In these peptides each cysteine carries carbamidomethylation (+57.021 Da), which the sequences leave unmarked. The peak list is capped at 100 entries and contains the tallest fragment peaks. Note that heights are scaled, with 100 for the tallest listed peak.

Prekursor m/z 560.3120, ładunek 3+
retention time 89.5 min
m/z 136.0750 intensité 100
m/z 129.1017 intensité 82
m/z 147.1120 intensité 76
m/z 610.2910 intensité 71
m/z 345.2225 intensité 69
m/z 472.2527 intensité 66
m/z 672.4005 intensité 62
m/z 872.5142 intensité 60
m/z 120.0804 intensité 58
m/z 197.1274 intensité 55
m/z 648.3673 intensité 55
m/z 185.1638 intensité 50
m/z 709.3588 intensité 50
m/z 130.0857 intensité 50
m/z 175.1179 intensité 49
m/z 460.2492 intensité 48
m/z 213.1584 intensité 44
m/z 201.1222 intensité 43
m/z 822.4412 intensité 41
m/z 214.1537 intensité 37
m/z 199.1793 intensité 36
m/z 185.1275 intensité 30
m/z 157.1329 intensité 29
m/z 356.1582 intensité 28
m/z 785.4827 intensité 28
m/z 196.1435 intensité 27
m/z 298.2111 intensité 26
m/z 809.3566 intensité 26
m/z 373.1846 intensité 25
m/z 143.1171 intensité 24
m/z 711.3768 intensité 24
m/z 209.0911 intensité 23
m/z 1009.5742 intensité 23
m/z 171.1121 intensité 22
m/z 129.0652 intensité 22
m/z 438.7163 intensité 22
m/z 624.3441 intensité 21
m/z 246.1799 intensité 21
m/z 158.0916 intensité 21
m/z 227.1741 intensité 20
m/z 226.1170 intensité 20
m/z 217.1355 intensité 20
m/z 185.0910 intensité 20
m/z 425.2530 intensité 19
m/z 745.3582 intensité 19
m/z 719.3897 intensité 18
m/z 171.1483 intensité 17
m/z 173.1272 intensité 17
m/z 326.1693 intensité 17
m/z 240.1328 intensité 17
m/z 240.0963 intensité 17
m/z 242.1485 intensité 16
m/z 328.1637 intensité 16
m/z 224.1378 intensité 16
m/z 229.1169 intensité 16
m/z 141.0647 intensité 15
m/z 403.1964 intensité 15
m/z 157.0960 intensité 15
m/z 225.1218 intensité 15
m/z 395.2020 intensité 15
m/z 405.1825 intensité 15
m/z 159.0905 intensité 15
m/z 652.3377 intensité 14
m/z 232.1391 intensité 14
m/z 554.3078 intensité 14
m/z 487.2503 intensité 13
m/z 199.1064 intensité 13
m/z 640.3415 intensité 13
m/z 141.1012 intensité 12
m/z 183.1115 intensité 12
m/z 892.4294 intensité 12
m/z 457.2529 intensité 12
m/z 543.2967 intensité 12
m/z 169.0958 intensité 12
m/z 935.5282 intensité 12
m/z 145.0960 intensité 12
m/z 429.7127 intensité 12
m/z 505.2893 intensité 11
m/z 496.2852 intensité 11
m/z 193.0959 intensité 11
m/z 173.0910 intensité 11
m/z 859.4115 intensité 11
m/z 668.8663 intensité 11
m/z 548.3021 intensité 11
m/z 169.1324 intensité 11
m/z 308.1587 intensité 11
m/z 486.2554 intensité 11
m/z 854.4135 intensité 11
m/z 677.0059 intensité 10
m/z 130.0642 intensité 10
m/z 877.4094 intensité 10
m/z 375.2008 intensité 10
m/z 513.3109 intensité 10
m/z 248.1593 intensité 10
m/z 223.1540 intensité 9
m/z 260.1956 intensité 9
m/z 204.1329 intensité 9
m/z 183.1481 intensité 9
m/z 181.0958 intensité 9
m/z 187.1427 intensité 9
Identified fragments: y1-NH3 (158.0916); y1 (175.1179); a2 (214.1537); b2-H2O (224.1378); b2-NH3 (225.1218); y2 (232.1391); b2 (242.1485); b3-NH3 (326.1693); y3 (345.2225); b7-H2O^2+ (395.2020); b8-H2O^2+ (438.7163); y4 (460.2492); y9-H2O^2+ (496.2852); y9^2+ (505.2893); precursor-H2O^3+ (554.3078); y11-H2O^2+ (624.3441); b6-H2O (652.3377); y12^2+ (668.8663); y6 (672.4005); y13^2+ (719.3897); y7 (785.4827); y8 (872.5142); b8-NH3 (877.4094); y9 (1009.5742)
Putative peptide: QLTAQQHSILVDLGR
Probability: 99%
PTMs: none; Elemental formula: C72H123N23O23; Precursor error: -1.2 ppm; Explained intensity: 25%; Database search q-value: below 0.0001; Protein: TBC1 domain family member 4 (TBC1D4, A0A671USU1); Position in protein: 854-868; Precursor neutral mass: 1677.914 Da; Residues whose order the peaks leave open: Q1-L2, A4-Q6, L10-V11

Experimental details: Sample organism: Sparus aurata. Sample details: material: skin mucus; treatment: repeated net-handling. The protease here was trypsin. Which instrument? Q Exactive.